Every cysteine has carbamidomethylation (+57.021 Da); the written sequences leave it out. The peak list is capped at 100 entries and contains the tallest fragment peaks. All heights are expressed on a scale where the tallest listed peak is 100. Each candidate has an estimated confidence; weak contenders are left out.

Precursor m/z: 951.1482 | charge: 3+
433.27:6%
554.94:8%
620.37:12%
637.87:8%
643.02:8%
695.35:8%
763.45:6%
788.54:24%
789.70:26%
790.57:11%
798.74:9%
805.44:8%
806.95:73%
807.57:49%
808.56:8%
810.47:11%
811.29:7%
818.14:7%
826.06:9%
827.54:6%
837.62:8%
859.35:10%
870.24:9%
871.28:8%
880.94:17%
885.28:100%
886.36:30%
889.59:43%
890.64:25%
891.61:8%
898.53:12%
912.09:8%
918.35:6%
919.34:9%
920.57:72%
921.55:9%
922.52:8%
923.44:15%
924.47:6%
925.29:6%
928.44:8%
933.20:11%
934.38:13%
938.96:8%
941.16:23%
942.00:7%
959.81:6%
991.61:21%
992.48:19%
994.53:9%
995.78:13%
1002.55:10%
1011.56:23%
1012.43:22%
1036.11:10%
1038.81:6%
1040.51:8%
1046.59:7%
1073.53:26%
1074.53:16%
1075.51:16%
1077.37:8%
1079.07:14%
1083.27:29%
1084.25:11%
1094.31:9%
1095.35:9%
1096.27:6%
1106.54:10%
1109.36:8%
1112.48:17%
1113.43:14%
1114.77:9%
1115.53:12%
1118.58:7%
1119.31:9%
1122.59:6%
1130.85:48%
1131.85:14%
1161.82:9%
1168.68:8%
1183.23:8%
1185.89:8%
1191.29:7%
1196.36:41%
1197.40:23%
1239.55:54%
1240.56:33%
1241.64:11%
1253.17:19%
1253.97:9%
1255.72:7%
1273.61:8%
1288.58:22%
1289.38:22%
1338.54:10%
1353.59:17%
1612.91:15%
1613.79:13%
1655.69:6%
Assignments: 885.28 = y15²⁺, 806.95 = y14²⁺, 920.57 = y16²⁺, 1239.55 = b11 or b22²⁺, 1130.85 = y20²⁺, 889.59 = b16²⁺, 1196.36 = y21²⁺, 1083.27 = b10, 789.70 = b14²⁺, 941.16 = b8, 1288.58 = b23²⁺ or y23²⁺, 991.61 = y18²⁺, 1353.59 = b24²⁺, 1612.91 = y14, 995.78 = b18²⁺, 1613.79 = y14 isotope, 620.37 = b11²⁺, 1084.25 = b10 isotope, 1036.11 = b19-H2O²⁺, 859.35 = y23³⁺, 870.24 = b7, 1273.61 = y11, 1118.58 = b20²⁺, 1255.72 = y11-H2O, 942.00 = b8 isotope, 763.45 = y6
Putative peptide: FEALMDYAAARPEIAQDPVFQLVEK (prob. 99%)
PTMs: none; Formula: C130H199N31O39S; Calculated mass: 2850.4262 Da; Error: -1.2 ppm; Explained intensity: 44%; Bonds covered: 14 of 24; Precursor neutral mass: 2850.423 Da

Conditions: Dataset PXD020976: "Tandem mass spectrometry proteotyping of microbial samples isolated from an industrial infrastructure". Cell pellets lysed in LDS buffer with bead-beating, short SDS-PAGE migration, in-gel trypsin digestion, nanoLC C18 gradient, LTQ-Orbitrap XL MS/MS. Digestion enzyme: trypsin. Expect fragment mass errors of up to 0.5 m/z.